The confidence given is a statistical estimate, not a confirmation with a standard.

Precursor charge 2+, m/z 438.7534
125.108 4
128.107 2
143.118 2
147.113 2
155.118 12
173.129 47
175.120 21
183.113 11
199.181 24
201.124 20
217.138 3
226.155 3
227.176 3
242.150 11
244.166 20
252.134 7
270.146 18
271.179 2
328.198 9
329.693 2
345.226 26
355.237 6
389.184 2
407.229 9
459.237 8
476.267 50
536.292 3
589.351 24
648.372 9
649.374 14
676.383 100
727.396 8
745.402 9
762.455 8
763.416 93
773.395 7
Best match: LSSLMGIR, 99%
Mods: none; Molecular formula: C37H69N11O11S; Calculated monoisotopic mass: 875.4899 Da; Mass error: +2.7 ppm; Intensity explained: 74%; Backbone bonds with an ion: 6 of 7; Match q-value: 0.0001; Measured neutral mass: 875.492 Da
Identified fragments: a2 = 173.13, y1 = 175.12, b2-H2O = 183.11, b2 = 201.12, b3-H2O = 270.15, y2-NH3 = 271.18, y3-NH3 = 328.20, y6-H2O^2+ = 329.69, y3 = 345.23, internal-SLMG = 389.18, y4-NH3 = 459.24, y4 = 476.27, y5 = 589.35, y6 = 676.38, y7-H2O = 745.40, y7 = 763.42

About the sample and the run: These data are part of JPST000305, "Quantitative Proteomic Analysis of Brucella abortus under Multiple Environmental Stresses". Sample source (organism): Brucella abortus. Experimental condition: strain: 104-M; material: cells. The digesting enzyme was trypsin. The peptides were measured on Q Exactive.